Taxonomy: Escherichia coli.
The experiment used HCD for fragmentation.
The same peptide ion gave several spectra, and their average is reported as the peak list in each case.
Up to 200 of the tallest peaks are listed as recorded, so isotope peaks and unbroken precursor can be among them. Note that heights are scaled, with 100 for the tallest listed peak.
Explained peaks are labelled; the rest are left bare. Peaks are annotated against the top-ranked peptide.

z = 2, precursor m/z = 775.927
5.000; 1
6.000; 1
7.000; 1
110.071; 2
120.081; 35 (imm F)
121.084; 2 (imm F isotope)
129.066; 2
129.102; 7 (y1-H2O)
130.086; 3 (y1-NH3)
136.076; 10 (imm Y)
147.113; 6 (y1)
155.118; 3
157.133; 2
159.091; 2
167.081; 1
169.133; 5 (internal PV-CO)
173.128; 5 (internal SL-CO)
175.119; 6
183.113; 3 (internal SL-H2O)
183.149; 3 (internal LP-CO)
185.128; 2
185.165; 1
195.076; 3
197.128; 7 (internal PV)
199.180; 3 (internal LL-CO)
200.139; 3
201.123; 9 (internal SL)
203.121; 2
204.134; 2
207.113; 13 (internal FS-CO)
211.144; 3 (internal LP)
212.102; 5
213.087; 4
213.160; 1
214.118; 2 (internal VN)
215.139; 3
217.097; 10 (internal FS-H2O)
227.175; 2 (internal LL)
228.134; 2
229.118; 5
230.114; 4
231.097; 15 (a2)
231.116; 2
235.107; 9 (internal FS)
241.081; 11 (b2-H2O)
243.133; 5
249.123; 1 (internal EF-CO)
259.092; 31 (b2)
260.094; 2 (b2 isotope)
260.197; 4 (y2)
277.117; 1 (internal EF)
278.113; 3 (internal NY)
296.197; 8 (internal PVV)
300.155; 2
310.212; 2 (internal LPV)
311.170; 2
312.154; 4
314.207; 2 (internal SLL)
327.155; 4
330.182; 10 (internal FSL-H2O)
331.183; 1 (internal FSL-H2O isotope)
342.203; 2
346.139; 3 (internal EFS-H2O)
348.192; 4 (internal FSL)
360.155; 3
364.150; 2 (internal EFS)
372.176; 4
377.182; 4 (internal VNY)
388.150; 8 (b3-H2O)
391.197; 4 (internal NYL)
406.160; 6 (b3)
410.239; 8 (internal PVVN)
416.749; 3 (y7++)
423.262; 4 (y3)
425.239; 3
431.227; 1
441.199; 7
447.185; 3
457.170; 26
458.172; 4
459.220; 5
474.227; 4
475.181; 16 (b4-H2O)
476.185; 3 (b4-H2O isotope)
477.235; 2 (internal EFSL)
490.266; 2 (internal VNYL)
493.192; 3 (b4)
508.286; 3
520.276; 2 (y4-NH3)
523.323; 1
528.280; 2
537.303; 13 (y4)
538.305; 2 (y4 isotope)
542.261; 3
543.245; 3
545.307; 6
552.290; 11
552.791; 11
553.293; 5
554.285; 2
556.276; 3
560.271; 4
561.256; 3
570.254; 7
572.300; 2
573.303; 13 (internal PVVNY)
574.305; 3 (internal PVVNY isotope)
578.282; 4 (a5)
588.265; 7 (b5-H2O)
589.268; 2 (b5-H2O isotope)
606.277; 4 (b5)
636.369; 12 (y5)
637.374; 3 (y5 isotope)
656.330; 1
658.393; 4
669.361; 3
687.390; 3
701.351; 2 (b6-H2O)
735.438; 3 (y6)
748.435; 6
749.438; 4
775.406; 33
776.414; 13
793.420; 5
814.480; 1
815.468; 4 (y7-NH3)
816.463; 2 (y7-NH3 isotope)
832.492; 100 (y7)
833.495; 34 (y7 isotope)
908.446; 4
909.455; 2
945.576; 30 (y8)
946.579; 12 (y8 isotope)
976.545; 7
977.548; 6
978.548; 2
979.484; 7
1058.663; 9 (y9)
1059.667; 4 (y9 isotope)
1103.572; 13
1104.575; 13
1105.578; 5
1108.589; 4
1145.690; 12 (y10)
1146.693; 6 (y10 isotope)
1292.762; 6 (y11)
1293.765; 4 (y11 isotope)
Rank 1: EEFSLLPVVNYLK (prob. 0.99)
Elemental formula: C74H115N15O21; Calculated mass: 1549.8392 Da; From protein: Phosphoglycerate kinase (pgk, P0A799); Residues: 70-82; Species: Escherichia coli; Order taken from the database: none